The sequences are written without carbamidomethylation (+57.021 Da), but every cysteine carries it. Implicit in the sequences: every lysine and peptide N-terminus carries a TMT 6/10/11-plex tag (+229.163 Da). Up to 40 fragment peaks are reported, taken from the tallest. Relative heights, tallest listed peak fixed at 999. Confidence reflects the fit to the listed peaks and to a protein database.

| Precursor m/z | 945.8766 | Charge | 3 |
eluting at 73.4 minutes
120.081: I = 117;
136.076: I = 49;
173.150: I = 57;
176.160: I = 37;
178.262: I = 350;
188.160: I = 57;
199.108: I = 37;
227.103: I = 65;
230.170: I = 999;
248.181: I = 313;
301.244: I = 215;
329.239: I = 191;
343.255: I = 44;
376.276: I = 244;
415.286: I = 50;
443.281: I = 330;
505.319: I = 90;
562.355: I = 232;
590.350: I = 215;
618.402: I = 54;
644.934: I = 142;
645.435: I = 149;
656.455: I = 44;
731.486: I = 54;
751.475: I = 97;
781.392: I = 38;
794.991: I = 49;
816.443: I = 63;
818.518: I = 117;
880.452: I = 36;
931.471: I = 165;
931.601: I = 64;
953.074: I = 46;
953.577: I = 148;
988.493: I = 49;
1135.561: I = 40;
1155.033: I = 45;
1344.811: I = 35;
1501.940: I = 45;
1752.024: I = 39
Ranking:
  VNFPEN[Deamidated]GFLSPDKLSLLEK (0.99)
Error: +1.5 ppm
Backbone bonds with an ion: 14 of 18
Peak identities:
120.081: I = 117 <immonium F>;
136.076: I = 49 <unknown>;
173.150: I = 57 <unknown>;
176.160: I = 37 <unknown>;
178.262: I = 350 <unknown>;
188.160: I = 57 <unknown>;
199.108: I = 37 <internal PE-CO>;
227.103: I = 65 <internal PE>;
230.170: I = 999 <whole tag>;
248.181: I = 313 <unknown>;
301.244: I = 215 <a1>;
329.239: I = 191 <b1>;
343.255: I = 44 <unknown>;
376.276: I = 244 <y1>;
415.286: I = 50 <a2>;
443.281: I = 330 <b2>;
505.319: I = 90 <y2>;
562.355: I = 232 <a3>;
590.350: I = 215 <b3>;
618.402: I = 54 <y3>;
644.934: I = 142 <y7^2>;
645.435: I = 149 <y7^2 M+1>;
656.455: I = 44 <unknown>;
731.486: I = 54 <y4>;
751.475: I = 97 <unknown>;
781.392: I = 38 <unknown>;
794.991: I = 49 <unknown>;
816.443: I = 63 <b5>;
818.518: I = 117 <y5>;
880.452: I = 36 <unknown>;
931.471: I = 165 <b6>;
931.601: I = 64 <y6>;
953.074: I = 46 <y13^2>;
953.577: I = 148 <unknown>;
988.493: I = 49 <b7>;
1135.561: I = 40 <b8>;
1155.033: I = 45 <unknown>;
1344.811: I = 35 <unknown>;
1501.940: I = 45 <unknown>;
1752.024: I = 39 <unknown>

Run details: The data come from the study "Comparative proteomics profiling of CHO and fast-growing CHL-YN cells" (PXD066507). Source organism: Cricetulus griseus. Sample conditions: tmt channels: CHO-K1-IgG cells, CHL-YN-IgG cells, lung tissue (triplicates); fraction: 24. The digesting enzyme was trypsin. Precursors were fragmented using HCD; instrument: Orbitrap Fusion Lumos.